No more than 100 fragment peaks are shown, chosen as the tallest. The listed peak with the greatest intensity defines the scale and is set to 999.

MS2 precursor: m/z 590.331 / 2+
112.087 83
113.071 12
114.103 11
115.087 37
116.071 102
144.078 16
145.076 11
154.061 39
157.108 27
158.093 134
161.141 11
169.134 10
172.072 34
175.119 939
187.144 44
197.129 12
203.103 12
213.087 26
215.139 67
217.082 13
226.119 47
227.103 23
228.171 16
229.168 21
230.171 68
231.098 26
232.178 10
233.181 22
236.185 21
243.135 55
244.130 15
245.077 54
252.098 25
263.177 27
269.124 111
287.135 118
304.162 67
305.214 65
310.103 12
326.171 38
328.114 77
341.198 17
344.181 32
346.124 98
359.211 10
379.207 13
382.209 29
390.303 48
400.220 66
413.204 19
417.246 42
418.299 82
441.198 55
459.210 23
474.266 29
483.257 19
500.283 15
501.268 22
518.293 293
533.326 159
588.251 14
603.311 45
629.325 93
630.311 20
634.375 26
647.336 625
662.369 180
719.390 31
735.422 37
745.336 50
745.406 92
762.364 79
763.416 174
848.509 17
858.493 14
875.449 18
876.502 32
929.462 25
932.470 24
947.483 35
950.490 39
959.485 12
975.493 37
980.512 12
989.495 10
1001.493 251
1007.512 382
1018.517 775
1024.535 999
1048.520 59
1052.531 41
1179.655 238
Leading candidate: [+304.2071]-IDETLER - near certain
Modifications: a TMTpro tag on the N-terminus
Chemical formula: C44[13C]7H87N11[15N]2O18
Monoisotopic mass: 1178.6468 Da
Intensity explained: 54%
Backbone bonds with an ion: 6 of 6
Protein match: Dystrophin (DMD, P11532)
Position in protein: 2929-2935
Precursor neutral mass: 1178.647 Da
Fragment annotation: y1 at 175.119; y2 at 304.162; y3 at 417.246; y4 at 518.293; y5 at 647.336; y6 at 762.364; b1 at 418.299; b2 at 533.326; b3 at 662.369; b4 at 763.416; b5 at 876.502; y1-18 at 157.108; y1-17 at 158.093; y2-17 at 287.135; y3-17 at 400.220; y4-18 at 500.283; y4-17 at 501.268; y5-18 at 629.325; y5-17 at 630.311; y6-17 at 745.336; b4-18 at 745.406; b5-18 at 858.493; a1 at 390.303; a3 at 634.375; a4 at 735.422; a5 at 848.509; p at 1179.655; TL-28 internal at 187.144; TL-18 internal at 197.129; ET-28 internal at 203.103; ET-18 internal at 213.087; TL internal at 215.139; DE-28 internal at 217.082; ET internal at 231.098; LE internal at 243.135; DE internal at 245.077; ETL-18 internal at 326.171; DET-18 internal at 328.114; ETL internal at 344.181; DET internal at 346.124; DETL internal at 459.210; imm. R-17 at 112.087; cleaved tag at 305.214

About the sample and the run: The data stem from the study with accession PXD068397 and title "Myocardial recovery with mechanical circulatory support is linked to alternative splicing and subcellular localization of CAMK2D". Organism of origin: Homo sapiens. Digestion of the proteins employed trypsin. Acquired on Q Exactive HF-X. The software merged each recognised isotope cluster into one peak at charge 1.